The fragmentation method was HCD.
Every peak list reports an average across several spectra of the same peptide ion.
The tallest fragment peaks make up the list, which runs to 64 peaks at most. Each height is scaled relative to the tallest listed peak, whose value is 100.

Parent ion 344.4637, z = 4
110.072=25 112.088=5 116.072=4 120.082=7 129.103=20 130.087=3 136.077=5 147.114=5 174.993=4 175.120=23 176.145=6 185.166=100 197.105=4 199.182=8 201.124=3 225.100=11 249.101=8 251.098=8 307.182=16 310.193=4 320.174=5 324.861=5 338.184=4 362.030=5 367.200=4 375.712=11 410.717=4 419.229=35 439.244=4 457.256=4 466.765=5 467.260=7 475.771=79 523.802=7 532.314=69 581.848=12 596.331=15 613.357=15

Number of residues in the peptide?
12 residues.

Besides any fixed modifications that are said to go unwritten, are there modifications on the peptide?
Modifications to report: none.

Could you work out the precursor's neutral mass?
1373.826 Da, where the mass equals 4 times (m/z − 1.00728).

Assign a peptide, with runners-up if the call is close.
1. VIVLLSHPANRR, 0.99

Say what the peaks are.
175.120	y1
613.357	y5
307.182	y5 2+
375.712	y6 2+
419.229	y7 2+
475.771	y8 2+
532.314	y9 2+
581.848	y10 2+
596.331	y5-NH3
367.200	y6-NH3 2+
410.717	y7-NH3 2+
466.765	y8-H2O 2+
467.260	y8-NH3 2+
523.802	y9-NH3 2+
185.166	a2
197.105	internal SH-CO
201.124	internal LS
225.100	internal SH
320.174	internal LSH-H2O
338.184	internal LSH
439.244	internal PANR
110.072	imm. H
112.088	imm. R-NH3

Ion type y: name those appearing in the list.
y1, y5, y6, y7, y8, y9 and y10.

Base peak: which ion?
m/z 185.166 represents a2, namely the first 2 residues (VI), charge 1+, minus CO.